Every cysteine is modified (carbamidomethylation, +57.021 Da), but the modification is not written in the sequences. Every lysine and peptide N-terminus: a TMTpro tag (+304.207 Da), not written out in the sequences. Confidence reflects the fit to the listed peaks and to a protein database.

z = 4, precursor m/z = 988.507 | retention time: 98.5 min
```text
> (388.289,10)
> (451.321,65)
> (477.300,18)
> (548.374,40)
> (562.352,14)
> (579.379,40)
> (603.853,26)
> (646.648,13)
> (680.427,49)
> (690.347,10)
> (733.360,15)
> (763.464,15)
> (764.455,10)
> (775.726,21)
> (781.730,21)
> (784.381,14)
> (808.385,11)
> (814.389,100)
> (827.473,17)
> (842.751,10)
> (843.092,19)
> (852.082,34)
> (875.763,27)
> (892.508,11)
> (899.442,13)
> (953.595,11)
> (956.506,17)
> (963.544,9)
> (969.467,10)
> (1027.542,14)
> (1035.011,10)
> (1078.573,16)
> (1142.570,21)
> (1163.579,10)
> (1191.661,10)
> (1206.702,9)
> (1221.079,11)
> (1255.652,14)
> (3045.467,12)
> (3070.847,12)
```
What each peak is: 451.321 = y1; 477.300 = b3++; 562.352 = y2-NH3; 579.379 = y2; 603.853 = b6-H3PO4++; 680.427 = y3; 690.347 = b14+++; 733.360 = b15+++; 763.464 = y4-CH4SO; 814.389 = b17+++; 852.082 = b18+++; 875.763 = b19+++; 892.508 = y5-CH4SO; 899.442 = b11++; 953.595 = b3; 956.506 = y5; 963.544 = y6-CH4SO; 969.467 = b13-H2O++; 1027.542 = y6; 1035.011 = b14++; 1078.573 = y7-CH4SO; 1142.570 = y7; 1191.661 = y8-CH4SO; 1206.702 = b6-H3PO4; 1221.079 = b17++; 1255.652 = y8
Proposed sequence: KSEPSS[+79.9663]PDHGSSAIEQDLAALDAEM[+15.9949]TQK
Probability correct: 0.70
Runners-up: KSEPS[+79.9663]SPDHGSSAIEQDLAALDAEM[+15.9949]TQK (prob. 0.15)
Observed mass: 3949.999 Da

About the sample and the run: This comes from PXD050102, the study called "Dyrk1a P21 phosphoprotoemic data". The sample analysed here came from Mus musculus. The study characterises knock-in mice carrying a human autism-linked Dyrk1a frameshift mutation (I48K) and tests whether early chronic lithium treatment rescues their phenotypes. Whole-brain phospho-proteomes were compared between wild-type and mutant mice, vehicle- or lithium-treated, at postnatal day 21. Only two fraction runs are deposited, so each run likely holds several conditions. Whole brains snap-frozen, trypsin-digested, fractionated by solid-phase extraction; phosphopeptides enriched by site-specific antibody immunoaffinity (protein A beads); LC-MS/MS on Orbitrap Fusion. The proteins were cleaved with trypsin. MS/MS on Orbitrap Fusion, fragmentation by HCD.